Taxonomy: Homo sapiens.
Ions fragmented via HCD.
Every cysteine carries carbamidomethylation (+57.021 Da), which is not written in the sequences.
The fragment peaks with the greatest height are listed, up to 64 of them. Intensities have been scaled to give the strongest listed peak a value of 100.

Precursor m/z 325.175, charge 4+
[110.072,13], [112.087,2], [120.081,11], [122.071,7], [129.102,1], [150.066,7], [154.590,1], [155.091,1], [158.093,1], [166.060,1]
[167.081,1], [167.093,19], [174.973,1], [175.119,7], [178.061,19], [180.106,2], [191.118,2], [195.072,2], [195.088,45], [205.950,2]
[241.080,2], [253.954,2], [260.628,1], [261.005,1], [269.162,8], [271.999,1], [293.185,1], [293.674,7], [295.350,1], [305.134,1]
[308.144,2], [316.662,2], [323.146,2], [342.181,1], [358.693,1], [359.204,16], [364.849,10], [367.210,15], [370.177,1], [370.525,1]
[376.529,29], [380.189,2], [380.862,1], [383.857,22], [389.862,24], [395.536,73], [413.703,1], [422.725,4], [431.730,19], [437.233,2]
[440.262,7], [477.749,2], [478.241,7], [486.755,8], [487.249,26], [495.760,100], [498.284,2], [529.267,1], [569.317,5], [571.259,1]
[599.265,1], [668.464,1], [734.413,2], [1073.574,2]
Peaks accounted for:
mz,ion
110.072,immonium H
112.087,immonium R-NH3
120.081,immonium F
154.590,b3²⁺
158.093,y1-NH3
167.093,internal GH-CO
175.119,y1
180.106,y3²⁺
195.088,internal GH
293.674,y5²⁺
323.146,internal GHQ
342.181,y3-NH3
358.693,y6-NH3²⁺
359.204,y3
367.210,y6²⁺
376.529,y9³⁺
395.536,y10³⁺
422.725,y7-H2O²⁺
431.730,y7²⁺
486.755,y8-H2O²⁺
487.249,y8-NH3²⁺
495.760,y8²⁺
498.284,y4-NH3
569.317,y5-NH3
Best hit: LGHQEFARPSR 0.99
Modifications: none; Formula: C56H88N20O16; Theoretical neutral mass: 1296.6687 Da; Bonds covered: 8 of 10; Stretches of unproven order: A7-R8, P9-S10